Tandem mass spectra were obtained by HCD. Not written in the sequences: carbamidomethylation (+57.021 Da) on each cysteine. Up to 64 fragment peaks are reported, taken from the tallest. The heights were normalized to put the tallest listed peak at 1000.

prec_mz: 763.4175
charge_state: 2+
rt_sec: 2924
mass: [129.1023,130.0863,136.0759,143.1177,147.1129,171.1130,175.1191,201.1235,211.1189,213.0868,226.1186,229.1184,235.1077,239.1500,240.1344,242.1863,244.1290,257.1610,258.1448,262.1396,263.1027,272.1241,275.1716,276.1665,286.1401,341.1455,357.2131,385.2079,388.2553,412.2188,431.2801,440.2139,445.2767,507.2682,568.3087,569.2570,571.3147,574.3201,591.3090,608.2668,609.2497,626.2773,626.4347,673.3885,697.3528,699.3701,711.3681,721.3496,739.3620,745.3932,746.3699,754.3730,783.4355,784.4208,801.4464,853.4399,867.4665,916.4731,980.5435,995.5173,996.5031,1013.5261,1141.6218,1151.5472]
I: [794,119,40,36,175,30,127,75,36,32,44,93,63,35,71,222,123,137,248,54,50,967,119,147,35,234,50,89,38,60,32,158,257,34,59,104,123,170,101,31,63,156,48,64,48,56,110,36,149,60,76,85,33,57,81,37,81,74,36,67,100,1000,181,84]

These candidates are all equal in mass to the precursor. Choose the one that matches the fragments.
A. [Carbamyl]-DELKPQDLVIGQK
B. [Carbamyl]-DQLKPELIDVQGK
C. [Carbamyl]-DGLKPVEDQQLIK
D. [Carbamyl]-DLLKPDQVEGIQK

Option D: [Carbamyl]-DLLKPDQVEGIQK.

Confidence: 0.99
Peak identities:
129.1023	y1-H2O
130.0863	y1-NH3
143.1177	int. GI-CO
147.1129	y1
171.1130	int. GI
201.1235	int. VE-CO
213.0868	int. PD
229.1184	int. VE
242.1863	int. LK
244.1290	a2
257.1610	y2-H2O
258.1448	y2-NH3
272.1241	b2
275.1716	y2
286.1401	int. VEG
341.1455	int. PDQ
357.2131	a3
385.2079	b3
388.2553	y3
440.2139	int. PDQV
445.2767	y4
507.2682	y9++
569.2570	int. PDQVE
571.3147	y10++
574.3201	y5
626.2773	int. PDQVEG
673.3885	y6
783.4355	y7-H2O
784.4208	y7-NH3
801.4464	y7
853.4399	b7
916.4731	y8
995.5173	y9-H2O
996.5031	y9-NH3
1013.5261	y9
1141.6218	y10